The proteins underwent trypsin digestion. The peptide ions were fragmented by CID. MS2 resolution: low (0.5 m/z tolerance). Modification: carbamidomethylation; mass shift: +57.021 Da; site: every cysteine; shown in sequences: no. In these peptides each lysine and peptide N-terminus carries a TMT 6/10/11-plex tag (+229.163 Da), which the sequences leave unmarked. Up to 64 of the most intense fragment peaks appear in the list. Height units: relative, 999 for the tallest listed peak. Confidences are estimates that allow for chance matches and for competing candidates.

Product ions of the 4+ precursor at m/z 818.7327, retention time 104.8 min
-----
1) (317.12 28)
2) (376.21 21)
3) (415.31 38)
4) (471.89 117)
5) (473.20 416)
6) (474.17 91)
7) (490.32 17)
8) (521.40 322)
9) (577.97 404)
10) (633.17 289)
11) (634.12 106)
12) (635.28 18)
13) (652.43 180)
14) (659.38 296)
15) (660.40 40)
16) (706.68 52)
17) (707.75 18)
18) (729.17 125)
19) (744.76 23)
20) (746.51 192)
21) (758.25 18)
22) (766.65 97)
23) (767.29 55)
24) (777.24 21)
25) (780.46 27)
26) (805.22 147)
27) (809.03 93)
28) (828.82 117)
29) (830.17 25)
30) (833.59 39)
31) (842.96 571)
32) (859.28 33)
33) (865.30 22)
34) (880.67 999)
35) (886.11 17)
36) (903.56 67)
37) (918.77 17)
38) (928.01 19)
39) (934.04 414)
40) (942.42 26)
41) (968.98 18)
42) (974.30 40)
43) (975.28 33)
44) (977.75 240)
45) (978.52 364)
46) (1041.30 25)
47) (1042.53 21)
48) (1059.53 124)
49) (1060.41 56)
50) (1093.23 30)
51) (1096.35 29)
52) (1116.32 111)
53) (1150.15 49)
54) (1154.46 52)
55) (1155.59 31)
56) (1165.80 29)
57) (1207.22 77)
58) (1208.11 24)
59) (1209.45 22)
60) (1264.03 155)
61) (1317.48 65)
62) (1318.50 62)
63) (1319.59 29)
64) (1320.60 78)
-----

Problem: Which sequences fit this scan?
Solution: FLPGQGLVLYPQIGDKLDIICPK - 0.99

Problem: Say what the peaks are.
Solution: 317.12: y3²⁺, 376.21: y1, 471.89: b7²⁺, 473.20: y2, 474.17: y2 M+1, 521.40: b8²⁺, 633.17: y3, 634.12: y3 M+1, 652.43: y13³⁺, 659.38: b10²⁺, 746.51: y4, 780.46: y9²⁺, 809.03: y10²⁺, 828.82: b13²⁺, 859.28: y5, 942.42: b7, 974.30: y6, 978.52: y13²⁺, 1059.53: y14²⁺, 1093.23: b16²⁺, 1116.32: y15²⁺, 1154.46: b9, 1155.59: b9 M+1, 1165.80: y16²⁺, 1207.22: b18²⁺, 1264.03: b19²⁺

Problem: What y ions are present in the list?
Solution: y1, y2, y3, y4, y5, y6, y9, y10, y13, y14, y15 and y16.

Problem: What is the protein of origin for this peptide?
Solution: Ephrin-B2 (Efnb2, P52800), residues 45 to 67.